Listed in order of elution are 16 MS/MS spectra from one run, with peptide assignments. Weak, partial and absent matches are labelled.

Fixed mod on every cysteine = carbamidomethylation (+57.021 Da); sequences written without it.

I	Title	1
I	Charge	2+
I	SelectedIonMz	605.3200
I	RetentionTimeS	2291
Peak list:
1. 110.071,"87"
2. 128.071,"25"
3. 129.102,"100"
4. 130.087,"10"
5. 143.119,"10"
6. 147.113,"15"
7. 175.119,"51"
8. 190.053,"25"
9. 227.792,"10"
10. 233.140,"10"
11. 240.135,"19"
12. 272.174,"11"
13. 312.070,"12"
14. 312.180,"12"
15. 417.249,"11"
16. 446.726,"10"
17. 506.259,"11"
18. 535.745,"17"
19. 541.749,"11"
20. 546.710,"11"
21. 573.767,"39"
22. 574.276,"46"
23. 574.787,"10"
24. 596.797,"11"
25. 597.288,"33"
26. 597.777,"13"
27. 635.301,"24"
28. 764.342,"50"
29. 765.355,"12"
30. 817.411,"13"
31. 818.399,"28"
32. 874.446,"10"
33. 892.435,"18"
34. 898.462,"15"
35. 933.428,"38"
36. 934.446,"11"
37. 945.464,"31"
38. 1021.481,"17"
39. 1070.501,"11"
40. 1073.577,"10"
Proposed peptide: LQRLEEEHR (probable)
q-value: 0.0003
Protein match: Plectin (Plec, Q9QXS1)
Measured neutral mass: 1208.625 Da
Interpreted peaks:
m/z 110.071: immonium H
m/z 175.119: y1
m/z 898.462: b7
m/z 312.180: y2
m/z 596.797: prec-NH3++

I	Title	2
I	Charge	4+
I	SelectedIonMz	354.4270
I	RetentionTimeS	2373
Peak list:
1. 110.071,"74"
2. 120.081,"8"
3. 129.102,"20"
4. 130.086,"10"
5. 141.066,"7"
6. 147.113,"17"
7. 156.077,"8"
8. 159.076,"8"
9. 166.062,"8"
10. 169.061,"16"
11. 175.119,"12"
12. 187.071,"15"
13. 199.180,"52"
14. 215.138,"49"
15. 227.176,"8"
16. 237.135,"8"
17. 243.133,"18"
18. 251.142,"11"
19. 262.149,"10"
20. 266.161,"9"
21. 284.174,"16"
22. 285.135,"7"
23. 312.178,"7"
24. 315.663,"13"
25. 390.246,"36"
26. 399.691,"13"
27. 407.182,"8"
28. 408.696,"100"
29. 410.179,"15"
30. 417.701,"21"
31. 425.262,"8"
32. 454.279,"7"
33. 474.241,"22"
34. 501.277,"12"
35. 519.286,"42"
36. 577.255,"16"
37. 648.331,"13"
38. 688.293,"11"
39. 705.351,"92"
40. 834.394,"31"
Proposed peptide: KSDFHSQMAVHK (probable)
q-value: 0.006
Protein match: Fibroblast growth factor receptor 1 (Fgfr1, P16092)
Measured neutral mass: 1413.679 Da
Interpreted peaks:
m/z 110.071: immonium H
m/z 129.102: y1-H2O
m/z 147.113: y1
m/z 284.174: y2
m/z 130.086: y1-NH3
m/z 266.161: y2-H2O
m/z 407.182: b7-NH3++
m/z 120.081: immonium F
m/z 454.279: y4

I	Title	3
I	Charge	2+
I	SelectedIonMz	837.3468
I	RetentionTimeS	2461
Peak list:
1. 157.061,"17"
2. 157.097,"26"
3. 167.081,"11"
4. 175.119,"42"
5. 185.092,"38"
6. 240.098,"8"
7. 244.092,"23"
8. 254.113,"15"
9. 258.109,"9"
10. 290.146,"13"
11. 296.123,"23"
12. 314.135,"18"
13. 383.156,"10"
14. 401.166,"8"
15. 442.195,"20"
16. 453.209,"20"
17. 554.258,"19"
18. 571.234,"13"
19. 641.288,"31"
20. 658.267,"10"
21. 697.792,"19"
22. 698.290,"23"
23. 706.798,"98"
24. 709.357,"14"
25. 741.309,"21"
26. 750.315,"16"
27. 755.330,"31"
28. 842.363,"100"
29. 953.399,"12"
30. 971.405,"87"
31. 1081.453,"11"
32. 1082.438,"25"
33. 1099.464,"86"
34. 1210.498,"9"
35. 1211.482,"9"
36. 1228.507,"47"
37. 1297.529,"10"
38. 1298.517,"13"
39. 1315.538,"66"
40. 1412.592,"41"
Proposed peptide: SSSPSEQESNSTYDR (secure)
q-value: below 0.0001
Protein match: Discoidin domain-containing receptor 2 (Ddr2, Q62371)
Measured neutral mass: 1672.679 Da
Interpreted peaks:
m/z 842.363: y7
m/z 706.798: y12++
m/z 971.405: y8
m/z 1099.464: y9
m/z 1315.538: y11
m/z 1228.507: y10
m/z 175.119: y1
m/z 1412.592: y12
m/z 185.092: internal SP
m/z 641.288: y5
m/z 755.330: y6
m/z 157.097: internal SP-CO
m/z 1082.438: y9-NH3
m/z 296.123: internal PSE-H2O
m/z 698.290: y12-NH3++
m/z 244.092: b3-H2O
m/z 741.309: y13-H2O++
m/z 442.195: internal PSEQ
m/z 453.209: y3
m/z 554.258: y4
m/z 697.792: y12-H2O++
m/z 314.135: internal PSE
m/z 157.061: b2-H2O
m/z 750.315: y13++
m/z 290.146: y2
m/z 571.234: internal PSEQE
m/z 1298.517: y11-NH3
m/z 953.399: y8-H2O
m/z 167.081: internal SP-H2O
m/z 1081.453: y9-H2O
m/z 658.267: y11++
m/z 1297.529: y11-H2O
m/z 1210.498: y10-H2O
m/z 258.109: internal EQ
m/z 1211.482: y10-NH3
m/z 240.098: internal EQ-H2O
m/z 401.166: internal SPSE

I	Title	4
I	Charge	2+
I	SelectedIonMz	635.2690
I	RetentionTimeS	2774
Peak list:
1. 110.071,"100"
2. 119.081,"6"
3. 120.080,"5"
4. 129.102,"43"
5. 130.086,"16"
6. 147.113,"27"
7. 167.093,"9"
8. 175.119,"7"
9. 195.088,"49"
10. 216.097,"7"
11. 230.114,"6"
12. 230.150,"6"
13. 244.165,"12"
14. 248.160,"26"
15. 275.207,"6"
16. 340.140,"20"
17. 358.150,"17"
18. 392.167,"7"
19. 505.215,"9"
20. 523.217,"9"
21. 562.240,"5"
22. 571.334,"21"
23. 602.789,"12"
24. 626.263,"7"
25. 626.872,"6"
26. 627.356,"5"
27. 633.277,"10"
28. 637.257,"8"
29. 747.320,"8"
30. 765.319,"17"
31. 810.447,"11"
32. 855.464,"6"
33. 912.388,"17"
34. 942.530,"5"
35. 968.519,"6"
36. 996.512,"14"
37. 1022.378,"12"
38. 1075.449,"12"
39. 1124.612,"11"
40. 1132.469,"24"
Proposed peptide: HGYFGANCDTK (secure)
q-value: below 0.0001
Protein match: Scavenger receptor class F member 2 (Scarf2, P59222)
Measured neutral mass: 1268.523 Da
Interpreted peaks:
m/z 110.071: immonium H
m/z 195.088: b2
m/z 129.102: y1-H2O
m/z 147.113: y1
m/z 248.160: y2
m/z 1132.469: y10
m/z 340.140: b3-H2O
m/z 912.388: y8
m/z 358.150: b3
m/z 765.319: y7
m/z 130.086: y1-NH3
m/z 1075.449: y9
m/z 1022.378: b9
m/z 633.277: b6
m/z 523.217: y4
m/z 505.215: b4
m/z 167.093: a2
m/z 637.257: y5
m/z 747.320: b7
m/z 626.263: prec-H2O++
m/z 230.150: y2-H2O
m/z 562.240: b5
m/z 120.080: immonium F

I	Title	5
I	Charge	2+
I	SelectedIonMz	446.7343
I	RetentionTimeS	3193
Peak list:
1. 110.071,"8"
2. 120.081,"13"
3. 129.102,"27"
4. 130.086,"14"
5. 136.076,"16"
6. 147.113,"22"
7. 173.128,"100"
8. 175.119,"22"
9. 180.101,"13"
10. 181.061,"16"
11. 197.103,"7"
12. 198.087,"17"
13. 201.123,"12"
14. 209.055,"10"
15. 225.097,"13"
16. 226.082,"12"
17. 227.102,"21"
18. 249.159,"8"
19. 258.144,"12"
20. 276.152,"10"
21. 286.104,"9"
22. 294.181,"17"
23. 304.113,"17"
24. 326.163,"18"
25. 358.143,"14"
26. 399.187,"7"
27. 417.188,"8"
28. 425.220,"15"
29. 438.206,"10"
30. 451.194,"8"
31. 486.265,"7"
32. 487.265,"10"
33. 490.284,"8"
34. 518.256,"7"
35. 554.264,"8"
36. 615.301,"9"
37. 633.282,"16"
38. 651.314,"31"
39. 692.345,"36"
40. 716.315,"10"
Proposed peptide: SLSDTIEK (probable); else SISDTIEK (outside chance)
I/L variants: identical fragment masses.
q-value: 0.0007
Measured neutral mass: 891.454 Da
Interpreted peaks under the best match:
m/z 173.128: a2
m/z 692.345: y6
m/z 129.102: y1-H2O
m/z 147.113: y1
m/z 304.113: internal SDT
m/z 130.086: y1-NH3
m/z 201.123: b2
m/z 258.144: y2-H2O
m/z 276.152: y2
m/z 286.104: internal SDT-H2O
m/z 490.284: y4

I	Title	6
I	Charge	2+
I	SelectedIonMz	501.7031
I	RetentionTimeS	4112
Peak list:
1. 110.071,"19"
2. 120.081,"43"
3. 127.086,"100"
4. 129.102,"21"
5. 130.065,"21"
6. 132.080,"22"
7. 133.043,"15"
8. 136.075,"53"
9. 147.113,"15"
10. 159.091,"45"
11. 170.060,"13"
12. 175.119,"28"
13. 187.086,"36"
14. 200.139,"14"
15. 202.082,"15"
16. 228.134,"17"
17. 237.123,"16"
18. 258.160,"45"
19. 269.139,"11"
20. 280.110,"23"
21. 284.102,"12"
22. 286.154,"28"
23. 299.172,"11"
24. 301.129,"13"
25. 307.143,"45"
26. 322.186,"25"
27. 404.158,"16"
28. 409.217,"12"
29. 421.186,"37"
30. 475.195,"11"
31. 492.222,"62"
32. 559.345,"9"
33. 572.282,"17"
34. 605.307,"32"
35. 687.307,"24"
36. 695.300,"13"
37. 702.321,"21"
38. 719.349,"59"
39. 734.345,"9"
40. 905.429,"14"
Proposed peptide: CFEEDFR (probable)
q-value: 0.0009
Measured neutral mass: 1001.392 Da
Interpreted peaks:
m/z 120.081: immonium F
m/z 175.119: y1
m/z 322.186: y2
m/z 280.110: a2
m/z 133.043: a1
m/z 695.300: y5

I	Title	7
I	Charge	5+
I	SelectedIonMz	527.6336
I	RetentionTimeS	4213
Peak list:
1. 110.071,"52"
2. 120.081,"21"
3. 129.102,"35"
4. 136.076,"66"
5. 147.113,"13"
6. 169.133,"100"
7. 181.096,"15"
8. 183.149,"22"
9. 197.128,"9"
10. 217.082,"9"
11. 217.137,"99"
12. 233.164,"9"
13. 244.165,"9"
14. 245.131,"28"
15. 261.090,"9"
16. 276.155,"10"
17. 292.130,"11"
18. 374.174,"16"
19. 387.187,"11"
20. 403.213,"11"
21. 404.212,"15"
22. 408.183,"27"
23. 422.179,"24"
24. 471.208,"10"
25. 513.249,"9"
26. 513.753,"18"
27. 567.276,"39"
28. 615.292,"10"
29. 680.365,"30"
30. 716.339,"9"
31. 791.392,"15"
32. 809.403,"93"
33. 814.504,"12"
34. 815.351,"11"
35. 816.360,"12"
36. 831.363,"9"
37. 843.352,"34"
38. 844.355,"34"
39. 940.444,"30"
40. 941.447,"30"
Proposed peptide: YCPHHVGHYLGMDVHDTPDMPR (uncertain)
Measured neutral mass: 2633.132 Da
Interpreted peaks:
m/z 136.076: immonium Y
m/z 110.071: immonium H
m/z 815.351: y14-NH3++
m/z 403.213: y3
m/z 615.292: y5
m/z 831.363: y7
m/z 716.339: y6

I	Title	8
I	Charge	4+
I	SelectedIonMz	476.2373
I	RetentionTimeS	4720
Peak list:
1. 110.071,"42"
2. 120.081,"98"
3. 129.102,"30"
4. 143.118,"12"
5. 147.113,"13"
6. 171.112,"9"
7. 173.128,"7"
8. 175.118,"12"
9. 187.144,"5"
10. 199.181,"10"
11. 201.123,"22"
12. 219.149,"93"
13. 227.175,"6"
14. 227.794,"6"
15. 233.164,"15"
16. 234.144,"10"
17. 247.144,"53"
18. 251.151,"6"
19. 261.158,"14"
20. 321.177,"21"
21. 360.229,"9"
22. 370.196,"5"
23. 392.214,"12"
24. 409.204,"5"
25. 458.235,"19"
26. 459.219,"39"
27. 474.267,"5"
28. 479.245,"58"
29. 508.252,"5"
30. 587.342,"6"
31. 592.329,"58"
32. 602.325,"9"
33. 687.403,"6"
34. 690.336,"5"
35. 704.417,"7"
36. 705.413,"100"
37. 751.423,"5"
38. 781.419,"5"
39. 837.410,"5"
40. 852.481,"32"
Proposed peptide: DLSPNHWAEIHQEVAR (probable)
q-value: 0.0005
Protein match: Rho guanine nucleotide exchange factor 40 (Arhgef40, Q3UPH7)
Measured neutral mass: 1900.920 Da
Interpreted peaks:
m/z 110.071: immonium H
m/z 201.123: a2
m/z 175.118: y1
m/z 602.325: y5
m/z 474.267: y4
m/z 370.196: y6++
m/z 837.410: y14++
Likely co-fragmented peptide: VFLISASSK (2+), giving y1 147.113, y2 234.144, b2 247.144, y3 321.177, b3 360.229, y4 392.214, y5 479.245, y6 592.329, y7 705.413, y8 852.481

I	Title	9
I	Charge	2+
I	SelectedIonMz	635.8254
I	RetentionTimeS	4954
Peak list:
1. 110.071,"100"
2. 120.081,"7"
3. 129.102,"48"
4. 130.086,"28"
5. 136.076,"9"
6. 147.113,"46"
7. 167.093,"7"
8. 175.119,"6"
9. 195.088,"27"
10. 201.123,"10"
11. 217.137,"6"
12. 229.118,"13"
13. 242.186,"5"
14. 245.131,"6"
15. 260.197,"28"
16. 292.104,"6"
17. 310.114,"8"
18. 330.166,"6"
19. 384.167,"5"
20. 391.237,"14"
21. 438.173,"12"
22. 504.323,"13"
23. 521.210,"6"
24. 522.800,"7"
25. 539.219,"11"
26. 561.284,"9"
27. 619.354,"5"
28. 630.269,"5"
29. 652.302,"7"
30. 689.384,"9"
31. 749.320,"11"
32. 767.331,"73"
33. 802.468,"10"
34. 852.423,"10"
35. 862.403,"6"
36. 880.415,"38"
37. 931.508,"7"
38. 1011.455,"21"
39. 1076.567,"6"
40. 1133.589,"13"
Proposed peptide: HGDGATLDIMLK (secure)
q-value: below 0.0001
Protein match: Puromycin-sensitive aminopeptidase (Npepps, Q11011)
Measured neutral mass: 1269.636 Da
Interpreted peaks:
m/z 110.071: immonium H
m/z 767.331: b8
m/z 129.102: y1-H2O
m/z 147.113: y1
m/z 880.415: b9
m/z 130.086: y1-NH3
m/z 260.197: y2
m/z 195.088: b2
m/z 1011.455: b10
m/z 391.237: y3
m/z 1133.589: y11
m/z 504.323: y4
m/z 229.118: internal LD
m/z 438.173: b5
m/z 539.219: b6
m/z 749.320: b8-H2O
m/z 201.123: internal LD-CO
m/z 852.423: a9
m/z 310.114: b3
m/z 652.302: b7
m/z 167.093: a2
m/z 217.137: internal IM-CO
m/z 862.403: b9-H2O
m/z 330.166: internal TLD
m/z 292.104: b3-H2O
m/z 1076.567: y10
m/z 521.210: b6-H2O
m/z 245.131: internal IM
m/z 619.354: y5
m/z 242.186: y2-H2O
m/z 384.167: b8++

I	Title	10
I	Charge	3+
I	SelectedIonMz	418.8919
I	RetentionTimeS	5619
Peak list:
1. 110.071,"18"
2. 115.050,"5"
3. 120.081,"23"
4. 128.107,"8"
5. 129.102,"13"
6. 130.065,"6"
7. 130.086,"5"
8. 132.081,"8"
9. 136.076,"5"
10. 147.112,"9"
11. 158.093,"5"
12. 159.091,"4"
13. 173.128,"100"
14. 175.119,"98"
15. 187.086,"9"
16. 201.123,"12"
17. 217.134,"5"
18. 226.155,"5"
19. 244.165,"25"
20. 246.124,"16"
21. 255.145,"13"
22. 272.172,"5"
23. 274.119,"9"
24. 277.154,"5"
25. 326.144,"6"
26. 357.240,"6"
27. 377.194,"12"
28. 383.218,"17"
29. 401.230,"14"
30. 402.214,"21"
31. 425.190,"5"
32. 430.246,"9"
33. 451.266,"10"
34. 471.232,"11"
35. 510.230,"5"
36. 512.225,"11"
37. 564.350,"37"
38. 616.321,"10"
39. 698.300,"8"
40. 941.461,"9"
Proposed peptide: SIISTHWWPK (secure)
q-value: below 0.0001
Protein match: human endogenous retrovirus K endopeptidase (gag, Q61213)
Measured neutral mass: 1253.654 Da
Interpreted peaks:
m/z 173.128: a2
m/z 244.165: y2
m/z 110.071: immonium H
m/z 129.102: y1-H2O
m/z 377.194: y5++
m/z 201.123: b2
m/z 471.232: y7++
m/z 512.225: internal STHW
m/z 616.321: y4
m/z 941.461: y7
m/z 147.112: y1
m/z 430.246: y3
m/z 326.144: internal STH
m/z 226.155: y2-H2O
m/z 130.086: y1-NH3
m/z 425.190: internal THW
m/z 159.091: immonium W

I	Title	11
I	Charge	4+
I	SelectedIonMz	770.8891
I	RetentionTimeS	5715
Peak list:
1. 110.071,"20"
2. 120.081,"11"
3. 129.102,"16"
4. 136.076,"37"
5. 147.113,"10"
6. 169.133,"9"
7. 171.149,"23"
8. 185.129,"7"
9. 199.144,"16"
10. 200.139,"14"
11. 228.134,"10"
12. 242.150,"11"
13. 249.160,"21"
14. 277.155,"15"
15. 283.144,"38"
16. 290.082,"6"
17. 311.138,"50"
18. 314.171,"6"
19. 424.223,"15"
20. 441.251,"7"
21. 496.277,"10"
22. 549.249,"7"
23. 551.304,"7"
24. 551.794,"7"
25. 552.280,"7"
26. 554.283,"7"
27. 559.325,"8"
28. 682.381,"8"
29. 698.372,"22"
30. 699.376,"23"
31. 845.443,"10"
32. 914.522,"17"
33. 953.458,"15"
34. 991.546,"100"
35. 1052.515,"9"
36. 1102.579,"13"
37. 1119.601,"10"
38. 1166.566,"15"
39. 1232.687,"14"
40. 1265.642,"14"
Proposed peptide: VVVLESRPTENPAAHSNLYILAGHENSY (uncertain)
Measured neutral mass: 3079.527 Da
Interpreted peaks:
m/z 136.076: immonium Y
m/z 171.149: a2
m/z 110.071: immonium H
m/z 199.144: b2
m/z 1166.566: y10

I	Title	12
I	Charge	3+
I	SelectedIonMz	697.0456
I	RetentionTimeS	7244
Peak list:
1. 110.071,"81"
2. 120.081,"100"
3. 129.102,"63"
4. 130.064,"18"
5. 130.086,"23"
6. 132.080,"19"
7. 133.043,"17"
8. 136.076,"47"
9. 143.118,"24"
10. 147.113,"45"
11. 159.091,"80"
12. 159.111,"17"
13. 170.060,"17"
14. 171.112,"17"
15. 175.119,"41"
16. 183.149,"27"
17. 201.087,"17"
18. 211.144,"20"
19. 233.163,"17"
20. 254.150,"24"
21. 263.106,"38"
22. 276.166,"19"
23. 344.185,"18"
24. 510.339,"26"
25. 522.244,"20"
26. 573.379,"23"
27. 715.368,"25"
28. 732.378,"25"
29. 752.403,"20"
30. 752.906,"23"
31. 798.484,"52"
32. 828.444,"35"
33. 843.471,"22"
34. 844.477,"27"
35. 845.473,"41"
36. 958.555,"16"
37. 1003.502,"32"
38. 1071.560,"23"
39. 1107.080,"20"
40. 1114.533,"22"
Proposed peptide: WPTHPLLIQCFADHILK (probable)
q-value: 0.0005
Protein match: Ferrochelatase, mitochondrial (Fech, P22315)
Measured neutral mass: 2088.115 Da
Interpreted peaks:
m/z 120.081: immonium F
m/z 110.071: immonium H
m/z 159.091: immonium W
m/z 129.102: y1-H2O
m/z 147.113: y1
m/z 845.473: b7
m/z 1003.502: y8
m/z 183.149: internal PL-CO
m/z 510.339: y4
m/z 732.378: b6
m/z 130.086: y1-NH3
m/z 843.471: y7
m/z 1114.533: y9-NH3
m/z 522.244: b4
m/z 211.144: internal PL
m/z 133.043: immonium C(cam)
m/z 958.555: b8

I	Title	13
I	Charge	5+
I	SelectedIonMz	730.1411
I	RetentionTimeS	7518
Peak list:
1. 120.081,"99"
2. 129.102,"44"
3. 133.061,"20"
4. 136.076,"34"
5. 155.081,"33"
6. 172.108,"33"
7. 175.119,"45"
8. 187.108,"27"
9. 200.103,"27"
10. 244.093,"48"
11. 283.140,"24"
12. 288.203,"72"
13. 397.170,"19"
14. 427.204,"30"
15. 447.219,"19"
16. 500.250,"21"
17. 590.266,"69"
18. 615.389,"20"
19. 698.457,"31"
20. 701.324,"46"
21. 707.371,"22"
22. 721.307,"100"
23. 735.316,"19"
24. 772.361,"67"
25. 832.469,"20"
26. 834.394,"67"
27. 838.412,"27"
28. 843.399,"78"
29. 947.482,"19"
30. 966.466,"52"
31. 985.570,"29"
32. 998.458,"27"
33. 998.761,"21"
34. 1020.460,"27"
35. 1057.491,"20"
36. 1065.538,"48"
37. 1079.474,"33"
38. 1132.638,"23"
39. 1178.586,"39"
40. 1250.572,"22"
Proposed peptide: QAVDQISSGFFSPKDPDCFKDVVNMLMYHDR (probable)
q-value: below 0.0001
Protein match: Glycogen phosphorylase, brain form (Pygb, Q8CI94)
Measured neutral mass: 3645.669 Da
Interpreted peaks:
m/z 721.307: y5
m/z 120.081: immonium F
m/z 590.266: y4
m/z 834.394: y6
m/z 175.119: y1
m/z 136.076: immonium Y
m/z 1079.474: y8
m/z 172.108: a2
m/z 427.204: y3
m/z 1020.460: y16++
m/z 200.103: b2
m/z 1250.572: b12-NH3
m/z 397.170: b4-NH3

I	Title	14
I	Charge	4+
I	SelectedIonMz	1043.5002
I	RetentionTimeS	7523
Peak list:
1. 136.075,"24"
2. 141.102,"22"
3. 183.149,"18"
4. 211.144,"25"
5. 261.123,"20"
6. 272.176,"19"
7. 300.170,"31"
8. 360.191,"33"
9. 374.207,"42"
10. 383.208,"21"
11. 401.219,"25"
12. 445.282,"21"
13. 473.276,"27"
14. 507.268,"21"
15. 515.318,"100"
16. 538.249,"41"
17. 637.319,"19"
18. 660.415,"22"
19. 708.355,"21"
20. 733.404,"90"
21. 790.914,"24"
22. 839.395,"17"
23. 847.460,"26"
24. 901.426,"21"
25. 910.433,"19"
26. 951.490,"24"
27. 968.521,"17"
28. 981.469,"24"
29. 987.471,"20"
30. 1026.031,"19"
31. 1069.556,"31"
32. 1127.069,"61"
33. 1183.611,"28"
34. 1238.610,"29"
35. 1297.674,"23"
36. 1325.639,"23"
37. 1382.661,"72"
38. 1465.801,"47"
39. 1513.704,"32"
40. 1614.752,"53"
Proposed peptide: LWTLSANDMEDDSVDLIDSDELLDPEDLKRPDPASLK (probable)
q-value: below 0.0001
Protein match: Anamorsin (Ciapin1, Q8WTY4)
Measured neutral mass: 4169.972 Da
Interpreted peaks:
m/z 515.318: y5
m/z 733.404: y13++
m/z 1127.069: y20++
m/z 1465.801: y13
m/z 1069.556: y19++
m/z 300.170: b2
m/z 1183.611: y21++
m/z 847.460: y15++
m/z 401.219: b3
m/z 790.914: y14++
m/z 1297.674: y23++
m/z 383.208: b3-H2O
m/z 901.426: b8
m/z 272.176: a2
m/z 1026.031: y18++
m/z 968.521: y17++

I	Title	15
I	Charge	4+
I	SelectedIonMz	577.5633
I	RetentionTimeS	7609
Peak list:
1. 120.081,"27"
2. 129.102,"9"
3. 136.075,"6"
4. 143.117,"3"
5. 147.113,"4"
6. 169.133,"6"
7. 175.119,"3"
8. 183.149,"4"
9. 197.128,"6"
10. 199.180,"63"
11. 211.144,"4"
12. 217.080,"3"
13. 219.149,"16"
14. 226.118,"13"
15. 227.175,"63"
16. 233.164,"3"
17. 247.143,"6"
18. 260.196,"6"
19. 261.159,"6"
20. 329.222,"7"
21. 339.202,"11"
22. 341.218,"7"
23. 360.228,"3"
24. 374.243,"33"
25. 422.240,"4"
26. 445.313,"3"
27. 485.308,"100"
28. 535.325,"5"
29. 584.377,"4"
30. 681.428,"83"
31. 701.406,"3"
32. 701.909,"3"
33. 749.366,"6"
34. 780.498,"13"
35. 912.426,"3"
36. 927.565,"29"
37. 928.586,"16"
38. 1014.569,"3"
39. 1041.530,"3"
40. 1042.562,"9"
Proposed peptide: VVAPFMSNIPLLLYPQDHPR (uncertain)
Measured neutral mass: 2306.224 Da
Interpreted peaks:
m/z 120.081: immonium F
m/z 749.366: y6
m/z 136.075: immonium Y
m/z 912.426: y7
m/z 175.119: y1

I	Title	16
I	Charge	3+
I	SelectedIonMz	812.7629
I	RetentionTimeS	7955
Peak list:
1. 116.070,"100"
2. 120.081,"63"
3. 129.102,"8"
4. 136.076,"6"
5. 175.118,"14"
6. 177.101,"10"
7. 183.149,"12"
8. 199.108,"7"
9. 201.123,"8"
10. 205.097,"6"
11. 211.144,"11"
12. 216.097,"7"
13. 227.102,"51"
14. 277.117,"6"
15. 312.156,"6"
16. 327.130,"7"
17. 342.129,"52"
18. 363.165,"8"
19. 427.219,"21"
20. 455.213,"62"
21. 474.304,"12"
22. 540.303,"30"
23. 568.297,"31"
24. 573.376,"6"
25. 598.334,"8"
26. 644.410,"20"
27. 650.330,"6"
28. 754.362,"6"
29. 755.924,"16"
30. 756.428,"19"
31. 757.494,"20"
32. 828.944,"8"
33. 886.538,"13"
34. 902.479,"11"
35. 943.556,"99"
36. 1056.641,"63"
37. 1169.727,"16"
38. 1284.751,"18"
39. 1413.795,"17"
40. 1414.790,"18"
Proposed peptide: ISEQSDAKLKEIVTNFLAGFEP (uncertain)
Measured neutral mass: 2435.267 Da
Interpreted peaks:
m/z 116.070: y1
m/z 120.081: immonium F
m/z 227.102: y2-H2O
m/z 902.479: b16++
m/z 201.123: b2
m/z 363.165: internal TNF
m/z 828.944: b15++
m/z 312.156: b3-H2O
Likely co-fragmented peptide: IPEDILGEIAVSIVR (2+), giving y1 175.118, b2 211.144, b4 455.213, y4 474.304, b5 568.297, y5 573.376, y6 644.410, y7 757.494, y8 886.538, y9 943.556, y10 1056.641, y11 1169.727, y12 1284.751, y13 1413.795

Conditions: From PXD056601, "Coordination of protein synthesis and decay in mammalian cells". The sample material stems from Mus musculus. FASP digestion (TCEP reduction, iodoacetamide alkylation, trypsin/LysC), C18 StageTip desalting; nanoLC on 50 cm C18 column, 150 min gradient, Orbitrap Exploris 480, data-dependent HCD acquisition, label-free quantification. The enzyme used for digestion was trypsin. Acquired on Orbitrap Exploris 480 with HCD.